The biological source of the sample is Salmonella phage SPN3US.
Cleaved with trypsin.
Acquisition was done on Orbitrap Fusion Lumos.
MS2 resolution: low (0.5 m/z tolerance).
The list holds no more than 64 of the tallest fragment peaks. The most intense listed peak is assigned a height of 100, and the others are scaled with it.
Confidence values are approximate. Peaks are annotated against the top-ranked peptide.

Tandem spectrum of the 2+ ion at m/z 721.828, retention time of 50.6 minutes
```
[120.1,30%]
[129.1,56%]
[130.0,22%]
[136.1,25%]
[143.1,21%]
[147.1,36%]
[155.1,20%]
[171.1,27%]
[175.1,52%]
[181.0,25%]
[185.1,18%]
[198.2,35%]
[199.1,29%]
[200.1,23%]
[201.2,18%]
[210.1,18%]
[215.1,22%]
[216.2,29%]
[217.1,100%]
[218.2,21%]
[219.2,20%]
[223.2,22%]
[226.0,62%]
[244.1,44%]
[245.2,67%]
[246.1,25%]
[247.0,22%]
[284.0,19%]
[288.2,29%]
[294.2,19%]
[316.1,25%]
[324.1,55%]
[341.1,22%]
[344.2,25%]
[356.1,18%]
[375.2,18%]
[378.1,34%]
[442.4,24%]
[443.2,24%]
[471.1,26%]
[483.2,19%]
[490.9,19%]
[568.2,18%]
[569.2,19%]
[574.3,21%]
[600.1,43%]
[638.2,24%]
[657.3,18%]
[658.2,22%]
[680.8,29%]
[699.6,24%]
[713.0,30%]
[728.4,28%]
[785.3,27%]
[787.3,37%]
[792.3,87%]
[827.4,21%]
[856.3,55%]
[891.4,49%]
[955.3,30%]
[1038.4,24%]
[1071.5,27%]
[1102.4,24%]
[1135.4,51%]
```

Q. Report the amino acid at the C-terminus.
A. Lysine, symbol K.

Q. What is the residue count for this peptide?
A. 12 residues long.

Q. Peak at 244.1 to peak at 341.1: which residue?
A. The residue mass of proline (P) is 97.1, which matches the gap of 97.0.

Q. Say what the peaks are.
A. {"y1": 147.1, "y3": 378.1, "y5": 638.2, "y6": 785.3, "y7": 856.3, "y8": 955.3, "y9": 1102.4, "y10^2": 600.1, "b2": 244.1, "b3": 341.1, "b6": 658.2, "y1-H2O": 129.1, "b2-H2O": 226.0, "b3-NH3": 324.1, "b4-NH3": 471.1, "b5-H2O": 569.2, "b7-H2O": 787.3, "a2": 216.2, "p-H2O^2": 713.0, "immonium F": 120.1}

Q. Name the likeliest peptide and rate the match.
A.
#1 QDPFVAM(+15.99)M(+15.99)LC(+57.02)AK 99%